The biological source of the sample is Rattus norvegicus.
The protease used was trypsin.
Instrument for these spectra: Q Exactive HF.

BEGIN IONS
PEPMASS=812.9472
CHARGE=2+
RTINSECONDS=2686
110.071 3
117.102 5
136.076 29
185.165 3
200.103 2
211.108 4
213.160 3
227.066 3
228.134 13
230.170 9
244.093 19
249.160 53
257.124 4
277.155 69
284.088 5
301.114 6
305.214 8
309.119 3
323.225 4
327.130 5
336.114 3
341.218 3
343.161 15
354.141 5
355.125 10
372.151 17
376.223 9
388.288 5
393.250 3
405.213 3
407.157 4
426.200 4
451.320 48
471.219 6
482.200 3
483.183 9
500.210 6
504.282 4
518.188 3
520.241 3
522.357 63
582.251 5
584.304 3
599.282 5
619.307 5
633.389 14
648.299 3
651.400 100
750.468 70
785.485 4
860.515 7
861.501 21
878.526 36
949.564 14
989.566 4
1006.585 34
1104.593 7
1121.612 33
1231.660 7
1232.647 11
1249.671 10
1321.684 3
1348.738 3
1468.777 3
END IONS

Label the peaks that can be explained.
y(1) +K[TMTpro] = 451.320; y(2) +A = 522.357; y(3) +E = 651.400; y(4) +V = 750.468; y(5) +Q = 878.526; y(6) +A = 949.564; y(7) +G = 1006.585; y(8) +D = 1121.612; y(9) +Q = 1249.671; y(10) +V = 1348.738; b(2) +YL = 277.155; b(3) +V = 376.223; b(4) +Q = 504.282; b(5) +D = 619.307; y(3)-H2O = 633.389; y(5)-H2O = 860.515; y(5)-NH3 = 861.501; y(7)-NH3 = 989.566; y(8)-NH3 = 1104.593; y(9)-H2O = 1231.660; y(9)-NH3 = 1232.647; a(2) = 249.160; int. LV-CO = 185.165; int. AQ = 200.103; int. LV = 213.160; int. VQ = 228.134; int. QD = 244.093; int. GAQ = 257.124; int. QDG = 301.114; int. LVQ = 341.218; int. VQD = 343.161; int. QDGA = 372.151; immonium Y = 136.076; cleaved tag = 305.214

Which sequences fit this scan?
{"YLVQDGAQVEAK[TMTpro]": 0.99}

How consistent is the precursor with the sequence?
Using the theoretical m/z of 812.9469, one obtains an error of +0.4 ppm.